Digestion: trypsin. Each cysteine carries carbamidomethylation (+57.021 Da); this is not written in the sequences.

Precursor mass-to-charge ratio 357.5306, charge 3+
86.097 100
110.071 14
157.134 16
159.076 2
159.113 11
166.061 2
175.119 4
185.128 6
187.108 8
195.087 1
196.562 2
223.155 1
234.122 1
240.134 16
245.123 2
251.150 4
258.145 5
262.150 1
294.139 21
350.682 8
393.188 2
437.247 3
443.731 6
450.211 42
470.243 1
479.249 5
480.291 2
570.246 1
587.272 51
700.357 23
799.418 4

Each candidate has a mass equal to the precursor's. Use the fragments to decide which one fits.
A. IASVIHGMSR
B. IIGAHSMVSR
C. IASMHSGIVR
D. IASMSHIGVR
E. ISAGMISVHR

A, namely IASVIHGMSR.

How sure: firm
Interpreted peaks:
y1 175.119
y2 262.150
y3 393.188
y4 450.211
y5 587.272
y5++ 294.139
y6 700.357
y6++ 350.682
y7 799.418
y8++ 443.731
y9++ 479.249
b2 185.128
y2-NH3 245.123
y5-NH3 570.246
y9-H2O++ 470.243
a2 157.134
AS internal 159.076
SV-CO internal 159.113
SV internal 187.108
HG internal 195.087
IH-CO internal 223.155
ASV-H2O internal 240.134
IH internal 251.150
ASV internal 258.145
SVIH internal 437.247
imm. L/I 86.097
imm. H 110.071